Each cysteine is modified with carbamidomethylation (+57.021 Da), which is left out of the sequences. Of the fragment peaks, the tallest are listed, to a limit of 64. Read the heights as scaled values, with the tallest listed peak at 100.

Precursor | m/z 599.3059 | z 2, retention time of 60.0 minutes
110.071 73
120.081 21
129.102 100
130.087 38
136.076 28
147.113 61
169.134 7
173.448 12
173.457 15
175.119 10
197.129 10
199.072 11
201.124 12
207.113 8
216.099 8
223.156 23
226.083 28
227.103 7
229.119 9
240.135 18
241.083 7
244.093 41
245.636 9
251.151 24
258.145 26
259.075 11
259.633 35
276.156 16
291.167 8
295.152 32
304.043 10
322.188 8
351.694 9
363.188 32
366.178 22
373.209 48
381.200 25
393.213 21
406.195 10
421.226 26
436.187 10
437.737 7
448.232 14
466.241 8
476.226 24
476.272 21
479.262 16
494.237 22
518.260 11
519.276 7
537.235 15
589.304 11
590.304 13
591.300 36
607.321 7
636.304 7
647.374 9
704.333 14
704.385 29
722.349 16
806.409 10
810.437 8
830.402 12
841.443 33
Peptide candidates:
#1 ENIHIDISEK, probability 90%
Molecular formula: C51H84N14O19; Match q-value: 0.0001; From protein: Nucleotidyl transferase AbiEii/AbiGii toxin family protein (HMPREF0397_2124, D5RFY9); Residues: 255-264
Ion assignments: {"110.07": "imm. H", "129.10": "y1-H2O", "130.09": "y1-NH3", "147.11": "y1", "201.12": "internal IS", "216.10": "a2", "223.16": "internal IH-CO", "226.08": "b2-H2O", "229.12": "internal ID", "244.09": "b2", "251.15": "internal IH", "258.15": "y2-H2O", "276.16": "y2", "363.19": "y3", "366.18": "internal HID", "421.23": "y7²⁺", "466.24": "a4", "476.23": "b4-H2O", "476.27": "y4", "479.26": "internal IHID", "494.24": "b4", "590.30": "precursor-H2O²⁺", "591.30": "y5", "607.32": "b5", "704.33": "b6-H2O", "704.39": "y6", "722.35": "b6", "841.44": "y7"}

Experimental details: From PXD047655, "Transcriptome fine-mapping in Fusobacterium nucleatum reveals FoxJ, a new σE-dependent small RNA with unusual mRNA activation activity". Sample organism: Fusobacterium nucleatum subsp. nucleatum ATCC 23726. Recorded for this sample: strain: ATCC 23726; material: cells; genome: NZ_CP028109.1. Digest: trypsin. Acquisition details: instrument Orbitrap Fusion, fragmentation HCD.